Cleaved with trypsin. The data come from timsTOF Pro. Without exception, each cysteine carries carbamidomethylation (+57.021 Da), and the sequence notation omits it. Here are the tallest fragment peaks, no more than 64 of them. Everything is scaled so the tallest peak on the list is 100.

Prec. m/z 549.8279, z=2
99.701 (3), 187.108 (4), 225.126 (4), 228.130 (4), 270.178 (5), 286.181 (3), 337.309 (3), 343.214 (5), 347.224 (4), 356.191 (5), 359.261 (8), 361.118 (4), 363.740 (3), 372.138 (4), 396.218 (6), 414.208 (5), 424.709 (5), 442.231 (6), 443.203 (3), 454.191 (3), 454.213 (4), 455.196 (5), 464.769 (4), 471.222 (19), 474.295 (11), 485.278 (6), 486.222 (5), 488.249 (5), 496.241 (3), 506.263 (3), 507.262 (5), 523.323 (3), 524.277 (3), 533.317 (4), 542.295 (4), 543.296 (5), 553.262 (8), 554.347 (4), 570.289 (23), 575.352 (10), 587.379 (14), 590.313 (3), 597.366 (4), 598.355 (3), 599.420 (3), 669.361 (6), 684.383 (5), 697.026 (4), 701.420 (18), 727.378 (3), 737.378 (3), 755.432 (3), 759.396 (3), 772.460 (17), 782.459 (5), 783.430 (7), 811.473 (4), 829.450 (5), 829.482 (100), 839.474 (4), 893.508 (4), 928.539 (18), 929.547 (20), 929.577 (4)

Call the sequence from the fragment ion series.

The precursor at m/z 549.8279 with charge 2+ has a neutral mass of 1097.641 Da.

y fragments, read from the C-terminus, starting with one water and one proton (19.018):
y? 359.261: +340.243 = a gap that this step does not resolve
y? 474.295: +115.034 = D
y? 587.379: +113.084 = L/I
y? 701.420: +114.041 = N
y? 772.460: +71.040 = A
y? 829.482: +57.022 = G
y? 928.539: +99.057 = V
Going from the last y ion to the whole peptide (MH+): 170.11 = a gap that could be A + V, or G + L/I

From a start of one proton (1.007), the b ions read from the N-terminal end:
b? 270.178: +269.171 = a gap that could be L/I + R
b? 839.474: +569.296 = a gap that this step does not resolve
MH+ minus water minus the last b ion: 241.16 = a gap that could be K + L/I

Joining the ladders at b 839.474 and y 359.261: 99.08 = V

That gives [170.11]VGANLDV[241.16]; these steps do not settle the rest. Leu and Ile weigh the same, so both are written L.

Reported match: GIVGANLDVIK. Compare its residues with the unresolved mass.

170.11: GI, 170.106 by calculation
241.16: IK, 241.179 by calculation
Calculated mass 1097.644 Da; observed 1097.641 Da.

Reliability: near certain, 99%
Matched peaks: 359.26 -> y3; 474.30 -> y4; 587.38 -> y5; 701.42 -> y6; 772.46 -> y7; 829.48 -> y8; 928.54 -> y9; 464.77 -> y9²⁺; 270.18 -> b3; 839.47 -> b9; 684.38 -> y6-NH3; 755.43 -> y7-NH3; 811.47 -> y8-H2O; 356.19 -> int GANL; 442.23 -> int NLDV; 929.55 -> y9 M+1